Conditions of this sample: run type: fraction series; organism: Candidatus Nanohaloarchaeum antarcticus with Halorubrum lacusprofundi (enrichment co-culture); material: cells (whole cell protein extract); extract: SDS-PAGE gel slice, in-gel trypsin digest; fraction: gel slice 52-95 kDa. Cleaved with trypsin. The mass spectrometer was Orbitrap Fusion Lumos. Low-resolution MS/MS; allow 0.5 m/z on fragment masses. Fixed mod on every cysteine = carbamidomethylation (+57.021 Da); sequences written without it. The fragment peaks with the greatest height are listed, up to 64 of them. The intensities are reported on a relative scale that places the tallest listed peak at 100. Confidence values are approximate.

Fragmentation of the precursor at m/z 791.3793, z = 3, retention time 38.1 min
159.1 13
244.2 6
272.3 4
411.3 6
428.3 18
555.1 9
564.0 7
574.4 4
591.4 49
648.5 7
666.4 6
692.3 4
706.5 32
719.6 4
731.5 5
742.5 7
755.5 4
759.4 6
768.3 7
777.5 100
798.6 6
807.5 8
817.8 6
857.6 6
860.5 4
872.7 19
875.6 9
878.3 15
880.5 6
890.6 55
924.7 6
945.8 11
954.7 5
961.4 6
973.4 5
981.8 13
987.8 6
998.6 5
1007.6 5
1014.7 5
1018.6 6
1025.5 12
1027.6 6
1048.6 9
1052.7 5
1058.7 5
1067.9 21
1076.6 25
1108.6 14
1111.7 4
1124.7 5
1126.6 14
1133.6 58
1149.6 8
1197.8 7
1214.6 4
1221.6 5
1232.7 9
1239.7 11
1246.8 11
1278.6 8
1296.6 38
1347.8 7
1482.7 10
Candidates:
1. TEKGEM[Oxidation]DAFTLGWIADYPGVR	99%
Mods: oxidation on M6
Share of listed intensity explained: 70%
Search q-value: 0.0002
Precursor neutral mass: 2371.116 Da
Order not fixed by the main ion series: T1-M6, P18-R21
Marked peaks: [(159.1, "imm. W"), (411.3, "y4-NH3+"), (428.3, "y4+"), (555.1, "b10-H2O++"), (564.0, "b10++"), (574.4, "y5-NH3+"), (591.4, "y5+"), (692.3, "b6+"), (706.5, "y6+"), (759.4, "y7-H2O+"), (777.5, "y7+"), (798.6, "b14++"), (807.5, "b7+"), (860.5, "b8-H2O+"), (878.3, "b8+"), (890.6, "y8+"), (998.6, "y18-H2O++"), (1025.5, "b9+"), (1058.7, "y9-H2O+"), (1076.6, "y9+"), (1108.6, "b10-H2O+"), (1126.6, "b10+"), (1133.6, "y10+"), (1221.6, "b11-H2O+"), (1239.7, "b11+"), (1246.8, "y11+"), (1278.6, "b12-H2O+"), (1296.6, "b12+"), (1347.8, "y12+"), (1482.7, "b13+")]